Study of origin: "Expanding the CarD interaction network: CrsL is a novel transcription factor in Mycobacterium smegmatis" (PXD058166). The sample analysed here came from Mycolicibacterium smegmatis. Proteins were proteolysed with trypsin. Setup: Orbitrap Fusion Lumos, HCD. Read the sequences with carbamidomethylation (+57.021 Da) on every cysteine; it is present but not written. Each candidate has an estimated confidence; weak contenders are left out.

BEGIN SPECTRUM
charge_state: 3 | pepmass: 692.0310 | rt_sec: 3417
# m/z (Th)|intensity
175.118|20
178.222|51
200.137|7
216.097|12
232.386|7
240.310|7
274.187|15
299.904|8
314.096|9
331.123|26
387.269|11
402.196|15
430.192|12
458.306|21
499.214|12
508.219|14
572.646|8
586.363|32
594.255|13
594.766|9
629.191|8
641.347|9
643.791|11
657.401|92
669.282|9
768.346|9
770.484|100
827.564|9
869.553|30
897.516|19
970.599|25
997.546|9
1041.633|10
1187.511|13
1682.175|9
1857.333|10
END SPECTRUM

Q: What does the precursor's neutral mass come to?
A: 2073.071 Da, obtained as 3 × (m/z − 1.00728).

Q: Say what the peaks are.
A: 175.118 y1 | 274.187 y2 | 387.269 y3 | 458.306 y4 | 586.363 y5 | 657.401 y6 | 770.484 y7 | 869.553 y8 | 970.599 y9 | 1041.633 y10 | 216.097 b2 | 331.123 b3 | 430.192 b4 | 314.096 b3-NH3 | 1187.511 b13-H2O | 402.196 a4

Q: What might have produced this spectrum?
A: TNDVAGDGTTTATVLAQALVR (near certain)

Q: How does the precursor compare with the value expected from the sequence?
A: Computed m/z 692.0307, giving +0.5 ppm error.

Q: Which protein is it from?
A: Chaperonin GroEL 1 (groEL1, A0QSS4), residues 80 to 100.

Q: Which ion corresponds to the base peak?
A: m/z: 770.484 | Ion: y7 | Description: the last 7 residues (LAQALVR), charge 1+

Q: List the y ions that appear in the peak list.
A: y1, y2, y3, y4, y5, y6, y7, y8, y9 and y10.